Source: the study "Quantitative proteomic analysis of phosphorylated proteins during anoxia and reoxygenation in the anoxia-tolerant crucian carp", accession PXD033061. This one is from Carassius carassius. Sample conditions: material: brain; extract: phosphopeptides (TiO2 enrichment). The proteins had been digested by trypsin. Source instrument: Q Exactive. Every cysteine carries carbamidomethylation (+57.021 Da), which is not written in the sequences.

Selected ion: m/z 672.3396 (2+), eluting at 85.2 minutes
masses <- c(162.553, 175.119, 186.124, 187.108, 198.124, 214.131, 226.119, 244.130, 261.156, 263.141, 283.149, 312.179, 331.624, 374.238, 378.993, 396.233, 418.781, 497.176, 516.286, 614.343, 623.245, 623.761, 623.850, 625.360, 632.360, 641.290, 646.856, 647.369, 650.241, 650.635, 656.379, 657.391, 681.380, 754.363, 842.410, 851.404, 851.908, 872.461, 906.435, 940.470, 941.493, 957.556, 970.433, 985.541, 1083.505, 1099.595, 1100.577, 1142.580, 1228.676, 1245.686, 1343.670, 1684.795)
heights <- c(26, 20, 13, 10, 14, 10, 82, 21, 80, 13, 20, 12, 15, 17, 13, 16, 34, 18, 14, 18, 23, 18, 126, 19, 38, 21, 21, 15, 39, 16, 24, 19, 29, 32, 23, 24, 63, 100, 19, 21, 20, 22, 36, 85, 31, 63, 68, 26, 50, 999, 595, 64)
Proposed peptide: RGS[+79.9663]LFLSELNK, probability 99%
PTMs: phosphorylation on S3 | Formula: C56H95N16O20P | Monoisotopic mass: 1342.6646 Da | Precursor mass error: +0.0 ppm | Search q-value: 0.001 | Residues whose order the peaks leave open: R1-G2, S3-F5, S7-E8, N10-K11
Matched peaks:
214.13: b2
244.13: y2-NH3
261.16: y2
283.15: b3-H3PO4
374.24: y3
396.23: b4-H3PO4
641.29: b5
656.38: b6-H3PO4
754.36: b6
872.46: b8-H3PO4
970.43: b8
985.54: b9-H3PO4
1083.51: b9
1099.60: b10-H3PO4
1343.67: precursor